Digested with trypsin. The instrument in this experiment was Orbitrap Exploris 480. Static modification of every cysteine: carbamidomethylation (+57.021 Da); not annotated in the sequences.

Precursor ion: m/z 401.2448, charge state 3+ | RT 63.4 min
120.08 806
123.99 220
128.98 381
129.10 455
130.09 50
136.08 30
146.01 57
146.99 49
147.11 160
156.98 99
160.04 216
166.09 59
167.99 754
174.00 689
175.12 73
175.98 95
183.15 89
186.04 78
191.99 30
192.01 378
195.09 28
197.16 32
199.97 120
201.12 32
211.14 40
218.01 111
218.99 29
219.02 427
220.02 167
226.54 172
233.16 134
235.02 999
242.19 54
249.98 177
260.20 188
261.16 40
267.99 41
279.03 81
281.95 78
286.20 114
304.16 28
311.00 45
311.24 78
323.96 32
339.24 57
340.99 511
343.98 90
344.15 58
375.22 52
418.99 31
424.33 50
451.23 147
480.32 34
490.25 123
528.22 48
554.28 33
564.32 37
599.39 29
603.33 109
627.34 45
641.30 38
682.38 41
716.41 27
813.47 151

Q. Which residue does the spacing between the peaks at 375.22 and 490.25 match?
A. They sit 115.03 apart, and that matches aspartate (D) (residue mass 115.03).

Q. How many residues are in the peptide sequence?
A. Number of residues: 10.

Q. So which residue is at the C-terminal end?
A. It is lysine (K).

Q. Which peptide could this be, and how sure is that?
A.
1. FIKPILDDLK (99%)

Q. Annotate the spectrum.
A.
120.08 Imm-F
129.10 y1-H2O
130.09 y1-NH3
147.11 y1
233.16 a2
242.19 y2-H2O
260.20 y2
261.16 b2
375.22 y3
490.25 y4
599.39 b5
603.33 y5
716.41 y6
813.47 y7
Further peaks fit a co-eluting peptide: GHFGELLFER (3+, m/z 402.21): y1 175.12, b2 195.09, y2 304.16, y3 451.23, b5 528.22, y4 564.32, b6 641.30